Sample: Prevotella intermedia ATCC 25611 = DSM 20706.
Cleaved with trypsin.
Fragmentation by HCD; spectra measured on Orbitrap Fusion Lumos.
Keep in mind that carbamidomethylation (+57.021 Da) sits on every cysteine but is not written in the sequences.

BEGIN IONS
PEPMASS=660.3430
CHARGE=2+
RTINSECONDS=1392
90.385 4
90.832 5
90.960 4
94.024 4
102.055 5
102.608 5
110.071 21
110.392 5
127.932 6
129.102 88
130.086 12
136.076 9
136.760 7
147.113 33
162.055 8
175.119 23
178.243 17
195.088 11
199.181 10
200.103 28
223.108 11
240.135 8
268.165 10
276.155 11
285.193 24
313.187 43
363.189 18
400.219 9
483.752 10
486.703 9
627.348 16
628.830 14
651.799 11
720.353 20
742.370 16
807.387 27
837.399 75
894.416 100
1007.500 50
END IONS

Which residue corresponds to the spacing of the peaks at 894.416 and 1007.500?
Observed 113.084, residue mass 113.084, matched to leucine or isoleucine (L/I).

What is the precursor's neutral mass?
1318.671 Da, which is the difference m/z − 1.00728 multiplied by 2.

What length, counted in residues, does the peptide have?
Number of residues: 15.

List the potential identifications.
AGAIISSGSGTAAEK (0.99)

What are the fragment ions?
894.416: y10
129.102: y1-H2O
1007.500: y11
313.187: b4
147.113: y1
200.103: b3
807.387: y9
285.193: a4
720.353: y8
130.086: y1-NH3
276.155: y2
400.219: y4-H2O
102.055: imm. E